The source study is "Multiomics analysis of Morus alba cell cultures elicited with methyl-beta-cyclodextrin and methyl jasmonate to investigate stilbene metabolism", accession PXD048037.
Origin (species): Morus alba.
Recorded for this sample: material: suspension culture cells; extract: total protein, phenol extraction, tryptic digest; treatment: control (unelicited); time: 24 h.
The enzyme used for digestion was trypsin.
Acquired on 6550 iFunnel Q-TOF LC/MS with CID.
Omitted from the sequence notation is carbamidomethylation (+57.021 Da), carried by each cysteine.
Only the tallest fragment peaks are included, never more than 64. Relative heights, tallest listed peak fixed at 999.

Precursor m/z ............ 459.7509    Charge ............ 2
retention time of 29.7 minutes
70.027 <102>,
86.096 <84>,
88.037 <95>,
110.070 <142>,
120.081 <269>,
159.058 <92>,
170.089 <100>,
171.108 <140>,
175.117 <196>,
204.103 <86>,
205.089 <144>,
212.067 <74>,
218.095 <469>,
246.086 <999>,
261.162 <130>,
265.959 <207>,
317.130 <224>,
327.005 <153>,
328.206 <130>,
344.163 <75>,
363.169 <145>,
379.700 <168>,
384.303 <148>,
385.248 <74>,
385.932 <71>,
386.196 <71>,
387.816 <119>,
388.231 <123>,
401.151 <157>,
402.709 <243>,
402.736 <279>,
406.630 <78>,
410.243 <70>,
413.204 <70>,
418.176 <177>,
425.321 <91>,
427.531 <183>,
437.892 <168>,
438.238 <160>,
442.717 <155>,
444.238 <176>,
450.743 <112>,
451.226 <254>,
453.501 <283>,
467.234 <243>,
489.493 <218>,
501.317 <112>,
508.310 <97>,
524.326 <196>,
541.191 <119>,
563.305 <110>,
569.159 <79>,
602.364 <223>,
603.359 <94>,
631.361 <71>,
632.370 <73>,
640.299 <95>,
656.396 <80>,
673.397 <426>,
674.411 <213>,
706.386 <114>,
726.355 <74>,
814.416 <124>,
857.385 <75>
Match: NMATLGGVR (prob. 0.90)
Modified residues: none
Monoisotopic mass: 917.4753 Da
Error: +13.0 ppm
Bond coverage: 5 of 8
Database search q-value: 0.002
Peptide ends: one end was not made by the enzyme
Residues whose order the peaks leave open: N1-M2, G6-V8
Fragment ions:
70.027 <102> <none>,
86.096 <84> <L/I immonium>,
88.037 <95> <none>,
110.070 <142> <none>,
120.081 <269> <none>,
159.058 <92> <none>,
170.089 <100> <none>,
171.108 <140> <none>,
175.117 <196> <y1>,
204.103 <86> <none>,
205.089 <144> <none>,
212.067 <74> <none>,
218.095 <469> <a2>,
246.086 <999> <b2>,
261.162 <130> <none>,
265.959 <207> <none>,
317.130 <224> <b3>,
327.005 <153> <none>,
328.206 <130> <none>,
344.163 <75> <none>,
363.169 <145> <none>,
379.700 <168> <none>,
384.303 <148> <none>,
385.248 <74> <none>,
385.932 <71> <none>,
386.196 <71> <none>,
387.816 <119> <none>,
388.231 <123> <y4>,
401.151 <157> <b4-NH3>,
402.709 <243> <none>,
402.736 <279> <none>,
406.630 <78> <none>,
410.243 <70> <none>,
413.204 <70> <none>,
418.176 <177> <b4>,
425.321 <91> <none>,
427.531 <183> <none>,
437.892 <168> <none>,
438.238 <160> <none>,
442.717 <155> <none>,
444.238 <176> <none>,
450.743 <112> <prec-H2O++>,
451.226 <254> <prec-NH3++>,
453.501 <283> <none>,
467.234 <243> <none>,
489.493 <218> <none>,
501.317 <112> <y5>,
508.310 <97> <none>,
524.326 <196> <none>,
541.191 <119> <none>,
563.305 <110> <none>,
569.159 <79> <none>,
602.364 <223> <y6>,
603.359 <94> <none>,
631.361 <71> <none>,
632.370 <73> <none>,
640.299 <95> <none>,
656.396 <80> <none>,
673.397 <426> <y7>,
674.411 <213> <none>,
706.386 <114> <none>,
726.355 <74> <b8-H2O>,
814.416 <124> <none>,
857.385 <75> <none>